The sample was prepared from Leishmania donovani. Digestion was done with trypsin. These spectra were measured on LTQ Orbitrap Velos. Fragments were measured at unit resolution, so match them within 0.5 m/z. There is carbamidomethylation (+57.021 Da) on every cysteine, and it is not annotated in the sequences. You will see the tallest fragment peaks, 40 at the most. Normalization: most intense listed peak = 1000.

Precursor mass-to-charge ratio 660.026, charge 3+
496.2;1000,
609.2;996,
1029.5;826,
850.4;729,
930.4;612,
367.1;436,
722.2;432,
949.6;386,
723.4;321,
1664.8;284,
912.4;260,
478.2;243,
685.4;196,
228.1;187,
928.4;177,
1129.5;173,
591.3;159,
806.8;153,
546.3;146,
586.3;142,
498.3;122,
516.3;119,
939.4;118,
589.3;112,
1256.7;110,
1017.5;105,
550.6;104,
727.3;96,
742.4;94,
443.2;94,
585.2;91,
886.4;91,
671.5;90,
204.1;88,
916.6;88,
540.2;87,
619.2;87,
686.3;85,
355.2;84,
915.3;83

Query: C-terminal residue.
K = lysine.

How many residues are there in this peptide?
It contains 18 residues.

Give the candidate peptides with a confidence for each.
1. ITQVNDTSAVVQLLEYGK 0.99

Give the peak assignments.
496.2: y4
609.2: y5
1029.5: b10
850.4: y7
930.4: b9
367.1: y3
722.2: y6
949.6: y8
912.4: b9-H2O
478.2: y4-H2O
685.4: b13++
591.3: y5-H2O
806.8: b15++
1256.7: b12
742.4: b14++
204.1: y2
916.6: b17++

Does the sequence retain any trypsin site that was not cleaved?
There are none.